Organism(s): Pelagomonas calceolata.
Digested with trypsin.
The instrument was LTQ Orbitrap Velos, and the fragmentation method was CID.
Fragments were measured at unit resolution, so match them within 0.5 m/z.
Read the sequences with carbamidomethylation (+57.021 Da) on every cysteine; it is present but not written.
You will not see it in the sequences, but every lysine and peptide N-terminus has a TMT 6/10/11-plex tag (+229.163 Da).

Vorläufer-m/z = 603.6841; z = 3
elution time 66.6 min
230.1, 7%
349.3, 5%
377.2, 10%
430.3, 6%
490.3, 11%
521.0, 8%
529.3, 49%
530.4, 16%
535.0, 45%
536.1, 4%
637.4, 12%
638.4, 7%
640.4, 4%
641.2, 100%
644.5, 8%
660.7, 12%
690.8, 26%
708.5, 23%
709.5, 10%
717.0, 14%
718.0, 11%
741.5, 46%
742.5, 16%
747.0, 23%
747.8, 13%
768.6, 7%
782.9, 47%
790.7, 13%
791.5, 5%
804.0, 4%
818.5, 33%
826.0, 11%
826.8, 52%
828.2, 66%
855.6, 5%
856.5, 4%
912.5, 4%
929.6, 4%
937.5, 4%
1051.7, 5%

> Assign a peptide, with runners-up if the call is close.
FLFAFGRPDVLAAR (0.99)

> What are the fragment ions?
349.3 a1
377.2 b1
430.3 y4
490.3 b2
529.3 y5
530.4 y5 isotope
535.0 b7(2+)
637.4 b3
641.2 b9(2+)
644.5 y6
660.7 y12(2+)
690.8 b10(2+)
708.5 b4
709.5 b4 isotope
717.0 y13(2+)
741.5 y7
742.5 y7 isotope
747.0 b11(2+)
782.9 b12(2+)
855.6 b5
912.5 b6
937.5 y9-NH3
1051.7 b7-NH3